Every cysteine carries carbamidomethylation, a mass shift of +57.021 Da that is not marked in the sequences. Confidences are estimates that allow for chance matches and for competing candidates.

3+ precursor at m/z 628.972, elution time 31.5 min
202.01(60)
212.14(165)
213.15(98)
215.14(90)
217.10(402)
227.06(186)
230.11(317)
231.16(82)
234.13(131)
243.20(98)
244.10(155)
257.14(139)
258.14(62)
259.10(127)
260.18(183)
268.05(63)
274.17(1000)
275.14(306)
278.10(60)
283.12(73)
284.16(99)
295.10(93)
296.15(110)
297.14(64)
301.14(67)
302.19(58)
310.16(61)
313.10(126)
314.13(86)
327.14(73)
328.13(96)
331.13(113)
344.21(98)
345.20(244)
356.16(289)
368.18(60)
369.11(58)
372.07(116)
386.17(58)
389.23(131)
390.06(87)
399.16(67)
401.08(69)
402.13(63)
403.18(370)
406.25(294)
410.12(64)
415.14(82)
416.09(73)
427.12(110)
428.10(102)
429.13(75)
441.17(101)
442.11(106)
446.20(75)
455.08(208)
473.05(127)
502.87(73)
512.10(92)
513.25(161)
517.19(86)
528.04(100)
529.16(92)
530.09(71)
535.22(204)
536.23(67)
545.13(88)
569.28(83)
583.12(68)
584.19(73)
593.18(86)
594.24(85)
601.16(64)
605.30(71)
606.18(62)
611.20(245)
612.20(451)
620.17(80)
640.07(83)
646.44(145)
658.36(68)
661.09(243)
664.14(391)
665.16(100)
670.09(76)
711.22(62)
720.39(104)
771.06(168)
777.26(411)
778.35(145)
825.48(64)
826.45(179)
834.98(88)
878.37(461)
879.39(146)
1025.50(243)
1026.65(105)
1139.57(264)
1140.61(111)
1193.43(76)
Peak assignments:
y2	275.14
y3	406.25
y4	535.22
y4²⁺	268.05
y5	664.14
y6	777.26
y7	878.37
y8	1025.50
y8²⁺	513.25
y9	1139.57
y11²⁺	670.09
y12²⁺	720.39
y13²⁺	771.06
y14²⁺	834.98
b2	217.10
b3	345.20
b4	446.20
b5²⁺	274.17
b11²⁺	611.20
y2-H2O	257.14
y4-H2O	517.19
b3-H2O	327.14
y6²⁺ or y3-NH3	389.23
y4 isotope	536.23
y5 isotope	665.16
y6 isotope	778.35
y7 isotope	879.39
y8 isotope	1026.65
y9 isotope	1140.61
Putative IDs:
1) TDQTTQANFTLEEMKK: confident
Elemental formula: C79H129N21O30S; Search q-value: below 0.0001; Protein match: Bacillopeptidase F (bpr, P16397); Precursor neutral mass: 1883.894 Da; Order not shown by the fragments: T1-D2, Q6-A7

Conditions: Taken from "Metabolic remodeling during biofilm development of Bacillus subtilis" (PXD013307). Derived from Bacillus subtilis subsp. subtilis NCIB 3610 = ATCC 6051 = DSM 10. Proteins were cut into peptides with trypsin. The peptide ions were fragmented by HCD. Fragment tolerance: 0.5 m/z.